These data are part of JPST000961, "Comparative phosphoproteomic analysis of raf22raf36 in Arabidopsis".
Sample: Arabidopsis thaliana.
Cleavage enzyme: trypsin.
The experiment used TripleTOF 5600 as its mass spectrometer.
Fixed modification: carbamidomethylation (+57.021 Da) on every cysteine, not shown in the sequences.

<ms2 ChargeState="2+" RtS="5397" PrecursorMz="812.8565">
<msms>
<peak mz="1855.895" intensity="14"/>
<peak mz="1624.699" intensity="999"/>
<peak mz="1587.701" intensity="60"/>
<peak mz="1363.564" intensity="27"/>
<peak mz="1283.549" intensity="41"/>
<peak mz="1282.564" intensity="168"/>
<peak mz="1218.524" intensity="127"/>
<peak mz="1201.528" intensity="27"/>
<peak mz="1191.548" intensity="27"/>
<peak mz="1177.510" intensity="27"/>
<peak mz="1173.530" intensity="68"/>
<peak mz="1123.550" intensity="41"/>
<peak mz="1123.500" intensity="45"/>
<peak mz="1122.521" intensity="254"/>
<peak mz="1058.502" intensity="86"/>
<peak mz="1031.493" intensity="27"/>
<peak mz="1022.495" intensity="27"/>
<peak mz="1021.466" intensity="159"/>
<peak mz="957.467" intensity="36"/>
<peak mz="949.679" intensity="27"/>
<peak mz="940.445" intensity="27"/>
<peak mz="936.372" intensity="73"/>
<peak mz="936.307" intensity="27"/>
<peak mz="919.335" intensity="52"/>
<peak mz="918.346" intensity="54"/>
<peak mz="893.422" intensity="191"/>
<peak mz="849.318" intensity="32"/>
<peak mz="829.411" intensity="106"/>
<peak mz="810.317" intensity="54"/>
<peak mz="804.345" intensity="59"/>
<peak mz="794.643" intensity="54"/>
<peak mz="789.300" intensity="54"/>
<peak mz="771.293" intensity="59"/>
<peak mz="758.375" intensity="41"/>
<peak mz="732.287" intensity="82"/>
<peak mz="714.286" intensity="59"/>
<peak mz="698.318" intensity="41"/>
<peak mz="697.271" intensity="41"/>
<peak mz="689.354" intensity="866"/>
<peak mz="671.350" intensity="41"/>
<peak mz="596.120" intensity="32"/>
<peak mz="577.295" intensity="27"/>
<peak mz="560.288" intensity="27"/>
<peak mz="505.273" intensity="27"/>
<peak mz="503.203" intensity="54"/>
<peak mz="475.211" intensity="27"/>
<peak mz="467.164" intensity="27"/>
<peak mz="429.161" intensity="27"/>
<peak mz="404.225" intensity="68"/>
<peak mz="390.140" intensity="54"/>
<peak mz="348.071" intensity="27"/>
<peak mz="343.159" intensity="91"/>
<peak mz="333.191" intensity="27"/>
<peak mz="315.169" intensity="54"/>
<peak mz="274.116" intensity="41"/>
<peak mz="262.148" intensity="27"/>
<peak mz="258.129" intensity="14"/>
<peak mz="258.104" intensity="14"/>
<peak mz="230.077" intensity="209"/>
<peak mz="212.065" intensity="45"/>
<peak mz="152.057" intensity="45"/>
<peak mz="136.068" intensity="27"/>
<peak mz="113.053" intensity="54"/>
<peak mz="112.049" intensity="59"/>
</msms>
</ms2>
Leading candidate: DNICTQGM[Oxidation]PSTAASR
ID confidence: confident, 99%
Alternatives: nothing close
Theoretical neutral mass: 1623.6981 Da; Mass error: +0.2 ppm; Intensity explained: 70%; Bond coverage: 10 of 14; Protein: Glutamyl-tRNA(Gln) amidotransferase subunit A, chloroplastic/mitochondrial (GATA, Q9LI77); Observed mass: 1623.698 Da; Residues whose order the peaks leave open: D1-N2, G7-M8, P9-S10, S14-R15
Ions assigned: b2-H2O = 212.065, b2 = 230.077, y2 = 262.148, a3 = 315.169, y3 = 333.191, b3 = 343.159, y4 = 404.225, y5 = 505.273, y7-H2O = 671.350, y7 = 689.354, y13²⁺ = 698.318, b6-H2O = 714.286, b6 = 732.287, precursor-NH3²⁺ = 804.345, y9-CH4SO = 829.411, y9 = 893.422, b8-H2O = 918.346, b8-NH3 = 919.335, b8 = 936.372, y10 = 1021.466, y11 = 1122.521, y12 = 1282.564, b13 = 1363.564, precursor = 1624.699